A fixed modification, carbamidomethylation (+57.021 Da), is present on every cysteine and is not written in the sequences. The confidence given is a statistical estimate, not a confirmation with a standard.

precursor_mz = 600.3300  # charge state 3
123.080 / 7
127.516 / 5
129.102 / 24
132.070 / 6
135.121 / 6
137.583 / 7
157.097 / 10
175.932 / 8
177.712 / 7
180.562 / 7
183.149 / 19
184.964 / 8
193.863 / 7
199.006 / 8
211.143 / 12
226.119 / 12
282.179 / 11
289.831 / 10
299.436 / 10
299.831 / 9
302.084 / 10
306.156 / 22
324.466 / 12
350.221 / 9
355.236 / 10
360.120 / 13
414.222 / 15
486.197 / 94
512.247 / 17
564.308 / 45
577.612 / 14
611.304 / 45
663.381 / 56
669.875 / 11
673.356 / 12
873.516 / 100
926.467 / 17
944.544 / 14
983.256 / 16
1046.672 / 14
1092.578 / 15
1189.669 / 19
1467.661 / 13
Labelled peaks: 873.516 = y7, 663.381 = y5, 564.308 = y4, 611.304 = b5, 306.156 = b5++, 183.149 = internal-PI-CO, 926.467 = b8, 512.247 = b9++, 944.544 = y8, 211.143 = internal-PI, 282.179 = internal-API
Match: [+42.0106]-GFHQVPFAPIVFIER
Confidence: 0.80

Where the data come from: This one is from Homo sapiens. The sample: run type: fraction series; strain: HEK293; material: cells; fraction: 21. The peptides result from digestion with trypsin. Fragmentation was carried out by HCD.